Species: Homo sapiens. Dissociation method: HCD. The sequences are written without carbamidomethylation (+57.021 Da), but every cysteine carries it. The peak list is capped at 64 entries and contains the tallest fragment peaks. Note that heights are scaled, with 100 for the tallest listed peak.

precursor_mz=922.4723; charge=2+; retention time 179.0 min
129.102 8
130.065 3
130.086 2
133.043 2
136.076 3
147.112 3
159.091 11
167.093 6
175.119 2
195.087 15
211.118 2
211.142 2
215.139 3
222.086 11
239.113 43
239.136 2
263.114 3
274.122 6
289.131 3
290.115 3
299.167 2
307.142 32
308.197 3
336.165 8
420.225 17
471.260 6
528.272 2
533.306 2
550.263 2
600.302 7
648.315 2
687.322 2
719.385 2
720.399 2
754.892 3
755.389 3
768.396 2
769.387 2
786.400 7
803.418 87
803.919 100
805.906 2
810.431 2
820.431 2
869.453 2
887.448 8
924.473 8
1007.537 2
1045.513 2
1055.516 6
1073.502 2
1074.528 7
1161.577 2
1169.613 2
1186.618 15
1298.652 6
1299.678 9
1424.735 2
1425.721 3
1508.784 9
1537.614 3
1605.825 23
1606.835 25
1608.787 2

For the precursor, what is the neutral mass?
1842.930 Da [(m/z − 1.00728) × 2].

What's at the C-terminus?
Lysine [K].

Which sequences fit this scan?
THPPLYESVTWIICK
Confidence: confident

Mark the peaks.
803.92 y13 2+ isotope; 803.42 y13 2+; 239.11 b2; 307.14 y2; 1606.84 y13 isotope; 1605.83 y13; 420.23 y3; 159.09 immonium W; 1508.78 y12; 129.10 y1-H2O; 336.17 b3; 600.30 internal PPLYE; 274.12 internal IC; 471.26 internal PPLY; 1298.65 y10; 755.39 y12 2+ isotope; 136.08 immonium Y; 308.20 internal PPL; 147.11 y1; 754.89 y12 2+; 289.13 y2-H2O; 290.12 y2-NH3; 133.04 immonium C(cam); 211.12 a2; 533.31 y4; 719.39 y5; 211.14 internal PL; 820.43 y6; 130.09 y1-NH3

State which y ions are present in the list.
y1, y2, y3, y4, y5, y6, y10, y12 and y13.

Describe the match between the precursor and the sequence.
The error is -2.1 ppm relative to the theoretical m/z of 922.4742.